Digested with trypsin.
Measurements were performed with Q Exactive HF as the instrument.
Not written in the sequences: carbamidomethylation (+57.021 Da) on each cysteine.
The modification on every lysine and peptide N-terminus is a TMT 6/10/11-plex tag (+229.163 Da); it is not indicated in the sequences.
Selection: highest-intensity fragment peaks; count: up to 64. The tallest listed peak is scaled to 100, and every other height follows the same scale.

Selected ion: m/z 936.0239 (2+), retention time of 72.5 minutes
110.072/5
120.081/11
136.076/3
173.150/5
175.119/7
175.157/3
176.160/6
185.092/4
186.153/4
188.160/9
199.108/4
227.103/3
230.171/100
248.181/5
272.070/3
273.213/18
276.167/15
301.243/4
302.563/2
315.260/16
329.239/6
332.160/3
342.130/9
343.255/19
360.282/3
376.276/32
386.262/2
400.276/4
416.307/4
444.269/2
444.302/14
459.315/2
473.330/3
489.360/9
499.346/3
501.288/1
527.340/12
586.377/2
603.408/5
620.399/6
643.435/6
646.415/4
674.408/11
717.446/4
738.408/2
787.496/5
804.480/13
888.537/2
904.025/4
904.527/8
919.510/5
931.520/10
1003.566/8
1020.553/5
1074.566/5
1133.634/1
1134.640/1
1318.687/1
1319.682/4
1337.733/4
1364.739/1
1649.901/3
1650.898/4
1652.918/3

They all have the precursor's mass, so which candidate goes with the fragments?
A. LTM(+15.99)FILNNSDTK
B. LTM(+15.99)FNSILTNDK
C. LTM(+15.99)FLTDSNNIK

C

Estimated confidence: confident, 99%
Assigned peaks: 120.081 is immonium F; 230.171 is tag ion; 315.260 is a_1; 343.255 is b_1; 376.276 is y_1; 416.307 is a_2; 444.302 is b_2; 489.360 is y_2; 527.340 is b_3-CH4SO; 586.377 is y_3-NH3; 603.408 is y_3; 674.408 is b_4-CH4SO; 717.446 is y_4; 738.408 is b_4; 787.496 is b_5-CH4SO; 804.480 is y_5; 888.537 is b_6-CH4SO; 904.025 is precursor-CH4SO++; 904.527 is precursor-CH4SO++ M+1; 919.510 is y_6; 1003.566 is b_7-CH4SO; 1020.553 is y_7; 1133.634 is y_8; 1134.640 is y_8 M+1; 1318.687 is b_10-CH4SO